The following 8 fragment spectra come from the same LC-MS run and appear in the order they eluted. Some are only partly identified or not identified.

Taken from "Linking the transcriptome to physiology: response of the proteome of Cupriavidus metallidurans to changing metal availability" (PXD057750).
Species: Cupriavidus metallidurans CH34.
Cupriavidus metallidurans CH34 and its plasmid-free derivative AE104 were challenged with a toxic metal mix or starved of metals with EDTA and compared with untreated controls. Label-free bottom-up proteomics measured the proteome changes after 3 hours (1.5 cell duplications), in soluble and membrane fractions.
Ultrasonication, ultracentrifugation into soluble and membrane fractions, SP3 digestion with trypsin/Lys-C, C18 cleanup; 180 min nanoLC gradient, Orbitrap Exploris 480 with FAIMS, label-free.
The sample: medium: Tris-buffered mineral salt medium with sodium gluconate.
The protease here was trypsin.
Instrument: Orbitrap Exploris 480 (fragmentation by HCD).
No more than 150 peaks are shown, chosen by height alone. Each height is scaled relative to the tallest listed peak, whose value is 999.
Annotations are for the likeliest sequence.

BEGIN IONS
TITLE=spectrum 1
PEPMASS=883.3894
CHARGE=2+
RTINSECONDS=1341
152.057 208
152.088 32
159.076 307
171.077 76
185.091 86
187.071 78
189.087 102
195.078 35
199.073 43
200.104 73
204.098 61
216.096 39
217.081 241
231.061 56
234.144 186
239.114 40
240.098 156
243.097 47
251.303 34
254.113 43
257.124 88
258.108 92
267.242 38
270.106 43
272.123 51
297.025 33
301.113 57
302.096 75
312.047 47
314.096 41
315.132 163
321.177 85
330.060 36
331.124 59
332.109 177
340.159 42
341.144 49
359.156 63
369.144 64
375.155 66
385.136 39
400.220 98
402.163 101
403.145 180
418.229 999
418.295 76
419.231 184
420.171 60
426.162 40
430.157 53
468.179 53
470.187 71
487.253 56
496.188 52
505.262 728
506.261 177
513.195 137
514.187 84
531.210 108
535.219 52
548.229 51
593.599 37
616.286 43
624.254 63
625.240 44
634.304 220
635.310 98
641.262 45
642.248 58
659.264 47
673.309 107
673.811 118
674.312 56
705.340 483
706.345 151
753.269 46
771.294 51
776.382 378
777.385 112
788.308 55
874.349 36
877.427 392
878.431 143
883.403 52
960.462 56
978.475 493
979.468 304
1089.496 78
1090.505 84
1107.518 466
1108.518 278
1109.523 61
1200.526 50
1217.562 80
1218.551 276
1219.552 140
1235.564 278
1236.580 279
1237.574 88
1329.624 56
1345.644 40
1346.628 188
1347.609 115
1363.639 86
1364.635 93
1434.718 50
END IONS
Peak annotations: 159.076 int. N(deam)A-28 | 185.091 int. SP | 187.071 int. N(deam)A | 189.087 a2 | 199.073 b2-18 | 200.104 int. AQ | 217.081 b2 | 231.061 int. DN(deam) | 234.144 y2 | 240.098 int. QE-18 | 254.113 int. AAE-18 | 257.124 int. QQ | 258.108 int. QE | 272.123 int. AAE | 302.096 int. DN(deam)A | 314.096 b3-18 | 315.132 int. N(deam)AQ | 321.177 y3 | 332.109 b3 | 341.144 int. QET-18 | 359.156 int. QET | 385.136 b4-18 | 400.220 y4-18 | 403.145 b4 | 418.229 y4 | 419.231 y4 iso1 | 430.157 int. DN(deam)AQ | 487.253 y5-18 | 505.262 y5 | 506.261 y5 iso1 | 513.195 b5-18 | 531.210 b5 | 616.286 y6-18 | 634.304 y6 | 635.310 y6 iso1 | 659.264 b6 | 673.309 y13-18^2+ | 673.811 y13-17^2+ | 674.312 y13-17^2+ iso1 | 705.340 y7 | 706.345 y7 iso1 | 776.382 y8 | 777.385 y8 iso1 | 788.308 b7 | 877.427 y9 | 878.431 y9 iso1 | 960.462 y10-18 | 978.475 y10 | 1089.496 y11-18 | 1090.505 y11-18 iso1 | 1107.518 y11 | 1108.518 y11 iso1 | 1109.523 y11 iso2 | 1217.562 y12-18 | 1218.551 y12-17 | 1219.552 y12-17 iso1 | 1235.564 y12 | 1363.639 y13 | 1364.635 y13 iso1
Shortlist:
1. TDN(deam)AQQETTAAESPSSK (almost certain)
Error: -0.4 ppm | Protein: Transcription termination/antitermination protein NusG (nusG, Q1LI15) | Residues: 2-18 | Measured neutral mass: 1764.764 Da

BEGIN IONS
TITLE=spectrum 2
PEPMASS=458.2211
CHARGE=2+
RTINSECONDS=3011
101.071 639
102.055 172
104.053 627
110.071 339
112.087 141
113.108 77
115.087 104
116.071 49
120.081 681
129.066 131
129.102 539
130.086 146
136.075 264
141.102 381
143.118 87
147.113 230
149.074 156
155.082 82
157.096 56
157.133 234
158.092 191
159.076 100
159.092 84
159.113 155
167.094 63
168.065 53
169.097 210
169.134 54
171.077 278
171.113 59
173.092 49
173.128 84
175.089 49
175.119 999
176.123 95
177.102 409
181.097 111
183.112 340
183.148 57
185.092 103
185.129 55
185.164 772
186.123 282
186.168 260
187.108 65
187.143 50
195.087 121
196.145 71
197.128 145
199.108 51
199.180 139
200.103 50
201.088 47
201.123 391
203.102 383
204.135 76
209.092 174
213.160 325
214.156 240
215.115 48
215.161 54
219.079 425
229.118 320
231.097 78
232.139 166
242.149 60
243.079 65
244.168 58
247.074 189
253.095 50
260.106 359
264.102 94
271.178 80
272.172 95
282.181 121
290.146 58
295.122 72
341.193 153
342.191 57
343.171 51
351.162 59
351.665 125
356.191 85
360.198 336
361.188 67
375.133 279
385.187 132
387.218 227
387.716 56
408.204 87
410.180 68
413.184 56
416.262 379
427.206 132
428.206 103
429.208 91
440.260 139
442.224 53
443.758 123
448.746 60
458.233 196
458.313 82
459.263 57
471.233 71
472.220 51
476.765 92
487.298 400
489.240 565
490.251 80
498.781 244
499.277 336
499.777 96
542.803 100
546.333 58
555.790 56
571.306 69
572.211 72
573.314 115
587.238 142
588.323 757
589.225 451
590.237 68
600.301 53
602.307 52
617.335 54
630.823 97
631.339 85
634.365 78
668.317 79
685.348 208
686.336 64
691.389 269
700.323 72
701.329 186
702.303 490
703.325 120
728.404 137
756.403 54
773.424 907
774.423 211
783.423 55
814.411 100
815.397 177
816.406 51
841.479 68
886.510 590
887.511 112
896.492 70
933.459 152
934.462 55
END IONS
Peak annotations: 102.055 imm(E) | 104.053 imm(M) | 110.071 imm(H) | 129.102 y1-18 | 130.086 y1-17 | 147.113 y1 | 203.102 a2 | 231.097 b2 | 341.193 y3 | 343.171 y6^2+ | 440.260 y4 | 571.306 y5 | 668.317 y6-17 | 685.348 y6
Shortlist:
1. TENMVGHK (more likely than not)
Measured neutral mass: 914.428 Da

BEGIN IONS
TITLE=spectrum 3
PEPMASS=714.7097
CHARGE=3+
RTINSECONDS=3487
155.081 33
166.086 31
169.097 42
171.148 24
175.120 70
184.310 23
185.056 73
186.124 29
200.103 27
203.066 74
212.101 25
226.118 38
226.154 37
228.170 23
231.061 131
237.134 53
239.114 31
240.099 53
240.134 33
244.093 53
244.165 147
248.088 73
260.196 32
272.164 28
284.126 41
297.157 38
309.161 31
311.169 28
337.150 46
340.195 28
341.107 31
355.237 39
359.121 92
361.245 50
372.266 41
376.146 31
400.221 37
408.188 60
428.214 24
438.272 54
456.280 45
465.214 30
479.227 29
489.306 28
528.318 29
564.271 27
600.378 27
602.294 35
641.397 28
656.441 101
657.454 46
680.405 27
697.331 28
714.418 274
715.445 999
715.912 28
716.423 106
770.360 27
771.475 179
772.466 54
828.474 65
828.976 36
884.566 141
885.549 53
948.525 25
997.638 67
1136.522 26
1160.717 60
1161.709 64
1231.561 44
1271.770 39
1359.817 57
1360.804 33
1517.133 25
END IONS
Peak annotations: 203.066 a2 | 226.118 int. GPA | 226.154 y2-18 | 231.061 b2 | 240.134 int. PAA | 244.165 y2 | 297.157 int. GPAA | 341.107 b3-18 | 355.237 y3-17 | 359.121 b3 | 372.266 y3 | 400.221 int. NK(cm)V | 528.318 int. NK(cm)VK | 602.294 int. PAAAQY | 680.405 y11^2+ | 771.475 y6 | 828.474 y15^2+ | 828.976 y15^2+ iso1 | 884.566 y7 | 997.638 y8 | 1160.717 y9 | 1359.817 y11
Shortlist:
1. DDQQGPAAAQYIINK(cm)VKPK (about even)
2. DDQQGPAAAQYIINKVK(cm)PK (less likely)
Measured neutral mass: 2141.107 Da

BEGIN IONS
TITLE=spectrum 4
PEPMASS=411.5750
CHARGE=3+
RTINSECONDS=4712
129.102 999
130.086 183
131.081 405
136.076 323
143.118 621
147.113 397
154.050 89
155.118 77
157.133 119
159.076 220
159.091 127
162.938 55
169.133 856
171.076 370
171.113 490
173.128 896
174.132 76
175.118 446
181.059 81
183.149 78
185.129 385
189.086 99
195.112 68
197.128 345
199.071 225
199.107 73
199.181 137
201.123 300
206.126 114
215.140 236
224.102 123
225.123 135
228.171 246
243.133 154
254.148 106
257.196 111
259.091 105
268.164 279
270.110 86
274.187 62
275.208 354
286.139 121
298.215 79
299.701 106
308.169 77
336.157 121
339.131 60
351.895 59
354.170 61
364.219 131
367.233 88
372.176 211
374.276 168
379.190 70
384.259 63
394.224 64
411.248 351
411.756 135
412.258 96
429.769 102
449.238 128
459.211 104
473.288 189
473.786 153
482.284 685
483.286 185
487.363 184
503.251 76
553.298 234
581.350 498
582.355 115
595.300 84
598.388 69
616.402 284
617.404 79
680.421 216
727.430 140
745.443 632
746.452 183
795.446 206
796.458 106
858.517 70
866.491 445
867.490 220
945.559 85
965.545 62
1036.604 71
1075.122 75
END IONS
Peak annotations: 169.133 a2 | 175.118 y1 | 197.128 b2 | 206.126 y3^2+ | 268.164 b3 | 274.187 y2 | 286.139 int. VAD | 308.169 int. VAH | 367.233 b4 | 394.224 y3-17 | 482.284 y4 | 483.286 y4 iso1 | 553.298 b6 | 581.350 y5 | 582.355 y5 iso1 | 680.421 y6 | 795.446 y7 | 866.491 y8 | 867.490 y8 iso1 | 965.545 y9
Shortlist:
1. PVAVADVVAHVR (almost certain)
Error: -0.4 ppm | Protein: Proline--tRNA ligase (proS, Q1LIQ4) | Residues: 557-568 | Measured neutral mass: 1231.703 Da

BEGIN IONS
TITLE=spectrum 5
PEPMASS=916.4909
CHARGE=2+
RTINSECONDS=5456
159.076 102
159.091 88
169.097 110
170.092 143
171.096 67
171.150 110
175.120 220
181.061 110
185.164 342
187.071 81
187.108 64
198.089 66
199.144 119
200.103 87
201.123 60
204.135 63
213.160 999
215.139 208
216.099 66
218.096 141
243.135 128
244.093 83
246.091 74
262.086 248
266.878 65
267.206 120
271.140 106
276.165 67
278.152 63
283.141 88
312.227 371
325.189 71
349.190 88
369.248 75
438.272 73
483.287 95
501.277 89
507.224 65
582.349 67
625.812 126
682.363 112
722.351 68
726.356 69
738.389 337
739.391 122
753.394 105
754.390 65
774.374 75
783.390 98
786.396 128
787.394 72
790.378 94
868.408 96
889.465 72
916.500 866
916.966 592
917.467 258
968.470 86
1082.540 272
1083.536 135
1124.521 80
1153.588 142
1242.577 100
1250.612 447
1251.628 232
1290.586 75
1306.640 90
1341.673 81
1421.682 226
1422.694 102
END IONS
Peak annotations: -
Shortlist: no confident match
Measured neutral mass: 1830.967 Da

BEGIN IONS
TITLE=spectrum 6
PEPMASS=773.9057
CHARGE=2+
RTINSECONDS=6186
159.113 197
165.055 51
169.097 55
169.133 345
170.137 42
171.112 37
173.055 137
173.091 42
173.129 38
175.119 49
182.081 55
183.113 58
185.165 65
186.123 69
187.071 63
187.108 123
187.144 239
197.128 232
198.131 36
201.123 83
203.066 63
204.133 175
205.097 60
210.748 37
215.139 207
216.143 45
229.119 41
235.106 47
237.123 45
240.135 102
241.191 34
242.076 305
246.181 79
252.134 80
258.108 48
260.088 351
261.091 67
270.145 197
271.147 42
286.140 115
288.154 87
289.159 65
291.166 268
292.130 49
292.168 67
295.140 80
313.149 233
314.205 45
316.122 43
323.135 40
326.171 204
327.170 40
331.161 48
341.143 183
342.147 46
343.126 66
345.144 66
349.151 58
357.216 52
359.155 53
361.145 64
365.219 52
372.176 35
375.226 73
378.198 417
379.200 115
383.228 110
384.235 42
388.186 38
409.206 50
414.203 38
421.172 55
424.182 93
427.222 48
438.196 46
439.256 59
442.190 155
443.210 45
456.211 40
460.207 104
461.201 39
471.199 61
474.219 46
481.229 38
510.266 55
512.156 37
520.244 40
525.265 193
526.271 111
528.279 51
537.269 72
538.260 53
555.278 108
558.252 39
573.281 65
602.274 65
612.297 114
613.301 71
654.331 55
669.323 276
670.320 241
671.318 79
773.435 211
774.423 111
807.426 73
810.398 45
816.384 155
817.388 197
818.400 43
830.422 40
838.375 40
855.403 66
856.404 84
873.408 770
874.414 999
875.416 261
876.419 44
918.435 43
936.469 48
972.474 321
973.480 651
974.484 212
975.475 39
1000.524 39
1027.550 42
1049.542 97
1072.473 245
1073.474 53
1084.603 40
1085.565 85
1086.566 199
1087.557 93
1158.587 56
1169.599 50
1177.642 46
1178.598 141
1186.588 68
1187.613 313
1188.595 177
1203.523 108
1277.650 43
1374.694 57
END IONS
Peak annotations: 173.091 b2 | 246.181 y2 | 252.134 b3-18 | 270.145 b3 | 271.147 b3 iso1 | 357.216 y3-18 | 375.226 y3 | 807.426 y7 | 936.469 y8 | 1049.542 y9 | 1178.598 y10 | 1277.650 y11 | 1374.694 y12
Shortlist:
1. ATPVELEFGQ(deam)VEKV (highly likely)
Error: +2.7 ppm | Protein: Transcription termination/antitermination protein NusG (nusG, Q1LI15) | Residues: 180-193 | Measured neutral mass: 1545.797 Da

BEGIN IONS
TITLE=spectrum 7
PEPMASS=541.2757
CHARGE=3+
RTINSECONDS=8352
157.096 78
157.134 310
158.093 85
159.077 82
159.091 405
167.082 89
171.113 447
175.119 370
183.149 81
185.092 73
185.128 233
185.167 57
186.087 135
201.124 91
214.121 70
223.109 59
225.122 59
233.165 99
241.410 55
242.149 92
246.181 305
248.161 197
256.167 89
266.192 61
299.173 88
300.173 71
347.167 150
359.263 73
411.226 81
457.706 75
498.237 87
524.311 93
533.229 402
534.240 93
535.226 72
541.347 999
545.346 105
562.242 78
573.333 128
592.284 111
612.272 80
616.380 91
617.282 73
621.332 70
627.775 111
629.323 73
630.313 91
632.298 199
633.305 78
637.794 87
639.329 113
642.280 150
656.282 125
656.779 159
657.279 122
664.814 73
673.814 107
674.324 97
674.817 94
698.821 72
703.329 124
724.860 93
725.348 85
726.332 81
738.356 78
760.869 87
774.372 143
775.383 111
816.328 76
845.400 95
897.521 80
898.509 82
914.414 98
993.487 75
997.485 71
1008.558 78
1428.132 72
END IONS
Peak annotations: 158.093 y1-17 | 175.119 y1 | 242.149 int. AAV | 256.167 int. IAA | 347.167 y3 | 498.237 b5-18 | 533.229 y5 | 629.323 b6 | 632.298 y6 | 633.305 y6 iso1 | 703.329 y7 | 774.372 y8 | 845.400 y9
Shortlist:
1. EMIAAIFAAAVGEGDR with an M+1 precursor (almost certain)
Protein: UDP-N-acetylmuramoyl-tripeptide--D-alanyl-D-alanine ligase (murF, Q1LIM2) | Residues: 121-136 | Measured neutral mass: 1620.805 Da (M+1 peak)

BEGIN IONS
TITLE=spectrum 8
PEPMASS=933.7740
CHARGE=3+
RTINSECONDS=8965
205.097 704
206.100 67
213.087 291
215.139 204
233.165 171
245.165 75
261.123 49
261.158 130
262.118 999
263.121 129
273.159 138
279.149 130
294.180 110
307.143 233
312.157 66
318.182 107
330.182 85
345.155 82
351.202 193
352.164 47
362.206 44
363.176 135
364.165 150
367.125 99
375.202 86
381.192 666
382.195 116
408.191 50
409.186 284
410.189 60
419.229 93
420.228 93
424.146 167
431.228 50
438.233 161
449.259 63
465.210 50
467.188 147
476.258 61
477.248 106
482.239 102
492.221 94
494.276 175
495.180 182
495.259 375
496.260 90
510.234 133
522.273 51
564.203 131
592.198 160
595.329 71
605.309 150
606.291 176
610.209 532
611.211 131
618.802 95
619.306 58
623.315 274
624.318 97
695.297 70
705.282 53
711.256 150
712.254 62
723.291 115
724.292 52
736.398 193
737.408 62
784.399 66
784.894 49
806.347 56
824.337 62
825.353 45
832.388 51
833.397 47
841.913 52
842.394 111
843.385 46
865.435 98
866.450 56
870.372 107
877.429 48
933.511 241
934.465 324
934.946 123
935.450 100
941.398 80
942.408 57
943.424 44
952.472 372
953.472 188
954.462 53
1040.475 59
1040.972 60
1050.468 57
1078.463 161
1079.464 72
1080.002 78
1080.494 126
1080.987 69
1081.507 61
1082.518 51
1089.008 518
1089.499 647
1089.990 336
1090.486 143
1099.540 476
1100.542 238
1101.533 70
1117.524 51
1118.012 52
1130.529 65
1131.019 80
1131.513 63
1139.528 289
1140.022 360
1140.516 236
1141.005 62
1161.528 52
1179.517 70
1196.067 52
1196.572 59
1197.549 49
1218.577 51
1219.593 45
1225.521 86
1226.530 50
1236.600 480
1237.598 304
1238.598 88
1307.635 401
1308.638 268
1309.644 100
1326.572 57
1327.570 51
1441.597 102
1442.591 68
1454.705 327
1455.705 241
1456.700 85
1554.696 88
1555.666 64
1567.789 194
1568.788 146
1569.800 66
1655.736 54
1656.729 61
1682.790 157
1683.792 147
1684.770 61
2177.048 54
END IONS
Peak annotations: 205.097 b2 | 206.100 b2 iso1 | 213.087 int. PD | 215.139 int. IT | 233.165 int. FI-28 | 261.158 int. FI | 262.118 b3 | 263.121 b3 iso1 | 294.180 y2 | 312.157 y6^2+ | 318.182 int. GFI | 351.202 y3 | 352.164 int. FGF | 362.206 int. FIT | 367.125 int. PDD(-h2o)G | 381.192 a4 | 382.195 a4 iso1 | 409.186 b4 | 410.189 b4 iso1 | 419.229 int. GFIT | 420.228 y4-18 | 424.146 int. PDD(-h2o)GG | 438.233 y4 | 477.248 y5-18 | 494.276 a5 | 495.180 int. PDD(-h2o)GGA | 495.259 y5 | 496.260 y5 iso1 | 522.273 b5 | 605.309 b6-18 | 606.291 y6-17 | 618.802 y11^2+ | 619.306 y11^2+ iso1 | 623.315 b6 | 624.318 b6 iso1 | 736.398 y7 | 737.408 y7 iso1 | 784.399 y14^2+ | 784.894 y14^2+ iso1 | 841.913 y15^2+ | 865.435 y8 | 877.429 y16^2+ | 952.472 y9 | 953.472 y9 iso1 | 1040.475 y20^2+ | 1040.972 y20^2+ iso1 | 1080.002 b21-18^2+ | 1080.494 y21-17^2+ | 1080.987 y21-17^2+ iso1 | 1089.008 b21^2+ | 1099.540 y10 | 1100.542 y10 iso1 | 1130.529 y22-18^2+ | 1139.528 y22^2+ | 1140.022 y22^2+ iso1 | 1140.516 y22^2+ iso2 | 1196.067 y23^2+ | 1196.572 y23^2+ iso1 | 1218.577 y11-18 | 1236.600 y11 | 1237.598 y11 iso1 | 1238.598 y11 iso2 | 1307.635 y12 | 1308.638 y12 iso1 | 1309.644 y12 iso2 | 1454.705 y13 | 1455.705 y13 iso1 | 1456.700 y13 iso2 | 1567.789 y14 | 1568.788 y14 iso1 | 1569.800 y14 iso2
Shortlist:
1. GFGFITPDD(-h2o)GGADLFAHFSEIQGSGFK (about even)
2. GFGFITPD(-h2o)DGGADLFAHFSEIQGSGFK (about even)
Protein: Cold shock-like protein CspA (csp, Q1LAZ9) | Residues: 14-40 | Measured neutral mass: 2798.300 Da